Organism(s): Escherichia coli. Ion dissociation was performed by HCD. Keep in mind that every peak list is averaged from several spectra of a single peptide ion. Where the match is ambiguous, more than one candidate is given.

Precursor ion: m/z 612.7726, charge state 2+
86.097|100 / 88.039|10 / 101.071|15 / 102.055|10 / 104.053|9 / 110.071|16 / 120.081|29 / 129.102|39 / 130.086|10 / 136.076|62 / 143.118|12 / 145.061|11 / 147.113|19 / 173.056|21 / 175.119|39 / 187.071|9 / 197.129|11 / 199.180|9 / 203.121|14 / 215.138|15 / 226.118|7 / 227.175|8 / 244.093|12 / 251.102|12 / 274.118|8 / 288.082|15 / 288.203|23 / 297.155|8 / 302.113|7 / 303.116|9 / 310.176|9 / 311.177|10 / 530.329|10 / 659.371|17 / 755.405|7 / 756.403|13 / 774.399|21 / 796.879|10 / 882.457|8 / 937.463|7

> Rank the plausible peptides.
DGDYDEIEIR (prob. 99%)

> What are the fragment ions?
86.10 [imm(L/I)], 88.04 [a1], 102.06 [imm(E)], 136.08 [imm(Y)], 145.06 [a2], 173.06 [b2], 175.12 [y1], 288.08 [b3], 288.20 [y2], 530.33 [y4], 659.37 [y5], 774.40 [y6], 937.46 [y7]

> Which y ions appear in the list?
y1, y2, y4, y5, y6 and y7.

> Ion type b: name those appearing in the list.
b2 and b3.